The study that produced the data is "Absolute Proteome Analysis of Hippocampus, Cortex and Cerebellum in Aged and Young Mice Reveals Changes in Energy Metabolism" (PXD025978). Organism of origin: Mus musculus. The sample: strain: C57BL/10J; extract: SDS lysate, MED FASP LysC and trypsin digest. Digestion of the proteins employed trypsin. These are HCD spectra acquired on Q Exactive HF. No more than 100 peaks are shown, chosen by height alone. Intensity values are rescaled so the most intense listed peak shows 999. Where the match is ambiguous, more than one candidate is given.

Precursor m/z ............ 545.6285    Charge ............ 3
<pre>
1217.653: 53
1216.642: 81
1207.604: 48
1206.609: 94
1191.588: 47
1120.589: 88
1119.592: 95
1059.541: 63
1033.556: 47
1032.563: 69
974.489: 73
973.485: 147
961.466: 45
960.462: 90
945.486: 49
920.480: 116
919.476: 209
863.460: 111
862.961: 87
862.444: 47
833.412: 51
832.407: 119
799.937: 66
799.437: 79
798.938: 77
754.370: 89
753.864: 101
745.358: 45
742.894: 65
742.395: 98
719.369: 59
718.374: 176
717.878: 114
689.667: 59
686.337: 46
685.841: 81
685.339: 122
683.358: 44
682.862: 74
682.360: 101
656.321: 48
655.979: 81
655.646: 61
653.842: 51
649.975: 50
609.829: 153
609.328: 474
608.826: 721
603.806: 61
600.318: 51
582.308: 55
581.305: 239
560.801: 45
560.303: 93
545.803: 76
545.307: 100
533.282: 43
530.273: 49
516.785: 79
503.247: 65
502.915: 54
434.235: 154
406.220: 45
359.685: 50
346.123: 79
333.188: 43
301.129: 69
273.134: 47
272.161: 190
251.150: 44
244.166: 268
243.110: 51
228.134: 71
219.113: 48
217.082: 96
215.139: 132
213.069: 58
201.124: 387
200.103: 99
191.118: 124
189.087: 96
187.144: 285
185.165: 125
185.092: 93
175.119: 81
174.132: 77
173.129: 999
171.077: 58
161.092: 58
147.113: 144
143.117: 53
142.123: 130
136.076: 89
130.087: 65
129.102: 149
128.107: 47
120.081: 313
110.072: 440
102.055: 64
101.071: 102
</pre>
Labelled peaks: 120.081 -> immonium F; 129.102 -> y1-18; 130.087 -> y1-17; 147.113 -> y1; 173.129 -> a2; 174.132 -> a2 iso1; 201.124 -> b2; 244.166 -> y2; 272.161 -> b3; 516.785 -> y10^2; 560.303 -> y11^2; 560.801 -> y11^2 iso1; 600.318 -> y12-17^2; 608.826 -> y12^2; 609.328 -> y12^2 iso1; 609.829 -> y12^2 iso2; 682.360 -> y13^2; 682.862 -> y13^2 iso1; 683.358 -> y13^2 iso2; 717.878 -> y14^2; 718.374 -> y14^2 iso1; 919.476 -> y9; 920.480 -> y9 iso1; 1032.563 -> y10; 1119.592 -> y11; 1120.589 -> y11 iso1; 1216.642 -> y12; 1217.653 -> y12 iso1
Suggested sequence: SIAFPSIGSGRNGFPK
Conf.: almost certain, 99%
Not ruled out: none
Mods: none
Chemical formula: C74H115N21O21
Calculated mass: 1633.8576 Da
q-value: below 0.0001
Order taken from the database: S1-I2, G8-F14
Probably co-isolated: ITSEELHYFVQNHFTSAR/4 at m/z 545.52, with 175.119 -> y1; 215.139 -> b2; 333.188 -> y3; 434.235 -> y4; 581.305 -> y5; 832.407 -> y7; 960.462 -> y8; 1059.541 -> y9; 1206.609 -> y10